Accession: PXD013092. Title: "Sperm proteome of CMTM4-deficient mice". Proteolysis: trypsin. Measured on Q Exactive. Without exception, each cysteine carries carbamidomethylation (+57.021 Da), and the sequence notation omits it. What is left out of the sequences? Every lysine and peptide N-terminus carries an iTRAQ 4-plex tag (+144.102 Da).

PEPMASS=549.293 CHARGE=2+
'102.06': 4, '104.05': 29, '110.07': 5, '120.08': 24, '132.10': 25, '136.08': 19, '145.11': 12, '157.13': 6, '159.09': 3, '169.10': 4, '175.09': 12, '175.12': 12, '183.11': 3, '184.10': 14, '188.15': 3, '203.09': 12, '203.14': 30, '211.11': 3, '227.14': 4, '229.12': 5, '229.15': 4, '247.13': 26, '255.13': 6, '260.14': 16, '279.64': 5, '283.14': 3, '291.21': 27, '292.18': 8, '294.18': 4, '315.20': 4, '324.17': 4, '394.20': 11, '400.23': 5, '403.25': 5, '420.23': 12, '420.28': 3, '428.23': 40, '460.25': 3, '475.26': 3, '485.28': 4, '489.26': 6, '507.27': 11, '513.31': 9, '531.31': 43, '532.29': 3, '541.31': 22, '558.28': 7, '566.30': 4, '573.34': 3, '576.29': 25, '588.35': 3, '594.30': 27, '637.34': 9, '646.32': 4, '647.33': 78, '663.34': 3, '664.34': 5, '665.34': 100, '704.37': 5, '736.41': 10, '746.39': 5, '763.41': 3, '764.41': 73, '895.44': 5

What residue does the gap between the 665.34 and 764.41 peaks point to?
Measured gap 99.07 versus residue mass 99.07: a match to valine (V).

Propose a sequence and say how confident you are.
#1 FQSSAVMAL, probability 99%

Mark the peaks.
132.10: y1, 203.14: y2, 292.18: b1, 420.23: b2, 507.27: b3, 594.30: b4, 665.34: b5, 764.41: b6, 895.44: b7, 489.26: b3-H2O, 576.29: b4-H2O, 647.33: b5-H2O, 566.30: a4, 637.34: a5, 736.41: a6, 175.09: int MA-CO, 203.09: int MA, 104.05: imm. M, 120.08: imm. F, 145.11: intact tag